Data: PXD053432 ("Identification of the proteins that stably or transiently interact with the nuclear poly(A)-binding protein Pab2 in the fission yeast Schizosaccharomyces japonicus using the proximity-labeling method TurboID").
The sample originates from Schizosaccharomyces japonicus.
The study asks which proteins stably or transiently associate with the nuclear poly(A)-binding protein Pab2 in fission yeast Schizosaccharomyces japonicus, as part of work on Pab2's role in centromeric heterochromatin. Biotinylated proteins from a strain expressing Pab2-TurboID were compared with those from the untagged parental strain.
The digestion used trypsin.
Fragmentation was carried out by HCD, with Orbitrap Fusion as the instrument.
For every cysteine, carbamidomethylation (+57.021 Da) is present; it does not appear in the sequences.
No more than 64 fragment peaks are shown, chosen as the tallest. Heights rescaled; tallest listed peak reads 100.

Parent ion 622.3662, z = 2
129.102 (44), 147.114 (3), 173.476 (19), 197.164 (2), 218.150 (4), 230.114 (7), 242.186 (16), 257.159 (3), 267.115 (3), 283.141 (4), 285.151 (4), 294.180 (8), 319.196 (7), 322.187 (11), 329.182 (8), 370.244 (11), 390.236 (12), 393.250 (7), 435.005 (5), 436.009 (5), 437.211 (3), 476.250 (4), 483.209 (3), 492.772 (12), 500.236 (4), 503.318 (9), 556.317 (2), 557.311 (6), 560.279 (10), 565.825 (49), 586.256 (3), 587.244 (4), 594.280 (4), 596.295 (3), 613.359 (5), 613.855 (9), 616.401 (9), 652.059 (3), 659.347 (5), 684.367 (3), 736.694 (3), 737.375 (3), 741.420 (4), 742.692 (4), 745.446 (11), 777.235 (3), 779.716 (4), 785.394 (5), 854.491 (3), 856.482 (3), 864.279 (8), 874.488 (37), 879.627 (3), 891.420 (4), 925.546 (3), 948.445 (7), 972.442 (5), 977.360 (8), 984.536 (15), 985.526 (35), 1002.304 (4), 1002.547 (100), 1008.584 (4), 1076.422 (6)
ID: IKQEELLATAK (0.99)
Modifications: none; Elemental formula: C55H98N14O18; Matched intensity: 68%; Bond coverage: 10 of 10; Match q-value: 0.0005; Organism: Schizosaccharomyces japonicus
Peak identities:
ion	m/z
y1-18	129.102
y1	147.114
y2	218.150
b2	242.186
internal KQ	257.159
y3	319.196
b3	370.244
y4	390.236
y9-18(2+)	492.772
internal QEEL	500.236
y5	503.318
y10-17(2+)	557.311
y10(2+)	565.825
p-18(2+)	613.359
p-17(2+)	613.855
y6	616.401
b6	741.420
y7	745.446
b7	854.491
y8-18	856.482
y8	874.488
b8	925.546
y9-18	984.536
y9-17	985.526
y9	1002.547
b9-18	1008.584